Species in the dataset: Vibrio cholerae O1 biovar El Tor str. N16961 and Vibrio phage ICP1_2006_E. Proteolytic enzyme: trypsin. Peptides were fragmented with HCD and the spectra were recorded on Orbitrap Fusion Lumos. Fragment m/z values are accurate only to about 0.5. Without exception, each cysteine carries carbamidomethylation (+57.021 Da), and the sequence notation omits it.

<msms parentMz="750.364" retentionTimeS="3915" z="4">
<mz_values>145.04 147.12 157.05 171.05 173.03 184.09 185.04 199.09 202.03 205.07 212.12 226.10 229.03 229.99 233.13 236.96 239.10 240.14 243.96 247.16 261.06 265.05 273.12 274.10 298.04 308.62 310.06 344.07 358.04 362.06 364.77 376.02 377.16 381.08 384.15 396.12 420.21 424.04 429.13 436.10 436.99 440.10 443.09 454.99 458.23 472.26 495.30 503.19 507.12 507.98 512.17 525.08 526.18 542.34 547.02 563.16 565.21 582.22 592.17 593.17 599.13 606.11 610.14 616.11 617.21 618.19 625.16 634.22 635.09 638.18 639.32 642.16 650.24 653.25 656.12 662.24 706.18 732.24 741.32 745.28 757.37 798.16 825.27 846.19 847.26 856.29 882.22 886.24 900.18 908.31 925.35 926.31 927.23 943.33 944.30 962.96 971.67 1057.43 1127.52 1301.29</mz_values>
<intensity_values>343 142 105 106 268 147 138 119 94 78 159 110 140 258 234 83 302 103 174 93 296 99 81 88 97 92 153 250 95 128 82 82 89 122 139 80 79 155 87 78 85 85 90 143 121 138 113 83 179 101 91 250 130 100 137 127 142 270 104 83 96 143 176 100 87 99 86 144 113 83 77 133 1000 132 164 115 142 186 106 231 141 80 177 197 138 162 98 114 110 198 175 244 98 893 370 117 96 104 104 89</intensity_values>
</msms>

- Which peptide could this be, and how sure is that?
  TATKPYYTMEDVNNDKAIPTYSNAYK (confidence 0.99)

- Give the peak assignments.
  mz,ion
145.04,a2
147.12,y1
173.03,b2
274.10,b3
310.06,y2
381.08,y3
384.15,b4-H2O
472.26,y8++
495.30,y4
565.21,y5-NH3
582.22,y5
634.22,a6
662.24,b6
745.28,y6
825.27,b7
846.19,y7
847.26,y7 isotope
908.31,b8-H2O
925.35,y8-H2O
926.31,b8
927.23,b8 isotope
943.33,y8
944.30,y8 isotope
1057.43,b9
1127.52,y10

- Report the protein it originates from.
  Conserved structural protein (ORF84, F1D1A6, Vibrio phage), residues 37 to 62.

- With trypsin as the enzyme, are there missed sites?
  Missed cleavages: 1; C-terminal to K16.